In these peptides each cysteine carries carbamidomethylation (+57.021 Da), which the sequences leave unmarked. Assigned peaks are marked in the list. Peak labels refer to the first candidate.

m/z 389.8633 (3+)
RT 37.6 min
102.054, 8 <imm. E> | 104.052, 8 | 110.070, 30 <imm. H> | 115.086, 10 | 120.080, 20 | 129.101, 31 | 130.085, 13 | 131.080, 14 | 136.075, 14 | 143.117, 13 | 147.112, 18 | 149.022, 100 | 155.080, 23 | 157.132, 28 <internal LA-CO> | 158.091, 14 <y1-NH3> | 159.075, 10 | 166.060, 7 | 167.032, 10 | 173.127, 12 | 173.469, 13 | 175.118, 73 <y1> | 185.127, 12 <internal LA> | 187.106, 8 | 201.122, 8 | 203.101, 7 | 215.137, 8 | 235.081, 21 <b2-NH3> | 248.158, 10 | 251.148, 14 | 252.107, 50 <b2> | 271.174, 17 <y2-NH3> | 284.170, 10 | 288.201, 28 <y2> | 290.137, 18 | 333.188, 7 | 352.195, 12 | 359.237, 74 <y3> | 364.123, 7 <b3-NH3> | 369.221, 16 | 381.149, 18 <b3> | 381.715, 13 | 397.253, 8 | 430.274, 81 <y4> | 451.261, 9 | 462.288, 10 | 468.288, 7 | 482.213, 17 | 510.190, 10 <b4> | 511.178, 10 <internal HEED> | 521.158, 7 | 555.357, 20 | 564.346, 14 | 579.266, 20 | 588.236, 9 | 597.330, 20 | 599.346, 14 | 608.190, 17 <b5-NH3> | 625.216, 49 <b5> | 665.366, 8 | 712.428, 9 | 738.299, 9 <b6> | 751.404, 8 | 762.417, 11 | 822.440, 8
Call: NHEEDLAALR
Probability: 99%
Mods: none | Molecular formula: C48H78N16O18 | Precursor mass error: +0.1 ppm | Intensity explained: 46% | Bonds covered: 8 of 9 | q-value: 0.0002 | Order not shown by the fragments: N1-H2

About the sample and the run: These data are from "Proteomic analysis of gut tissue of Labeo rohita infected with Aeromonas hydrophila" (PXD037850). The sample was taken from Labeo rohita. Recorded for this sample: material: intestine tissue; treatment: vehicle (PBS injection); time: 48 hours post infection. Enzyme used for proteolysis: trypsin. Instrument: Orbitrap Fusion, HCD.